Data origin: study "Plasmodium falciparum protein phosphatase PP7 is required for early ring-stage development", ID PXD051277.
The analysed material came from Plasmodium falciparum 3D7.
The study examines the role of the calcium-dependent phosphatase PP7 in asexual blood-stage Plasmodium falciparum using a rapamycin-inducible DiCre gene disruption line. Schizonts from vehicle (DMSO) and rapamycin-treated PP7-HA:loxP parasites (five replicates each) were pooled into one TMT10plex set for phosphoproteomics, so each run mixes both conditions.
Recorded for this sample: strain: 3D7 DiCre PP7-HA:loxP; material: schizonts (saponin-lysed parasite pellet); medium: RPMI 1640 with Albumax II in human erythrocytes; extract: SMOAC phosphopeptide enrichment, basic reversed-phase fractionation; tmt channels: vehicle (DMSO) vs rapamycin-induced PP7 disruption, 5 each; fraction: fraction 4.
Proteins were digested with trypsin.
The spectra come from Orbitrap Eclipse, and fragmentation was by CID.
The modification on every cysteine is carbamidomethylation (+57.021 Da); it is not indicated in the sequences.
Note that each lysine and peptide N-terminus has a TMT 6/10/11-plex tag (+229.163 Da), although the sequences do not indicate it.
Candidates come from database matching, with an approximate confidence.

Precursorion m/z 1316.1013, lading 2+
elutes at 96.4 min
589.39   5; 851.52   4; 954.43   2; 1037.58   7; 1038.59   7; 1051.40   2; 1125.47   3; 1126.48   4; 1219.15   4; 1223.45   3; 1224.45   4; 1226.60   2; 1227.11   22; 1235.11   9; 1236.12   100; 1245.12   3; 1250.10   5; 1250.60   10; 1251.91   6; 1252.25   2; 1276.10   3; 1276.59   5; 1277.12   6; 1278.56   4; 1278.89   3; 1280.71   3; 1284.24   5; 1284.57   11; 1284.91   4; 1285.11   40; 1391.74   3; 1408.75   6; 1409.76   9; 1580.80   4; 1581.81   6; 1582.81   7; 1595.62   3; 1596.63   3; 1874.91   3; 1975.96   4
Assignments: 589.39: y3+ +NVK; 851.52: y5+ +YV; 1037.58: y7+ +GE; 1408.75: y10+ +ELE; 1580.80: y12+ +GD; 1051.40: b6+; 1223.45: b8+ +GD; 1125.47: b8-H3PO4+; 1038.59: y7+ iso1; 1224.45: b8+ iso1; 1409.76: y10+ iso1; 1581.81: y12+ iso1; 1582.81: y12+ iso2
Peptide call: NM(+15.99)S(+79.97)TYEGDELEGEYVNVK
Estimated confidence: 60%
Other contenders: NM(+15.99)ST(+79.97)YEGDELEGEYVNVK (25%)
Same sequence; the site is what is uncertain.
Organism: Plasmodium falciparum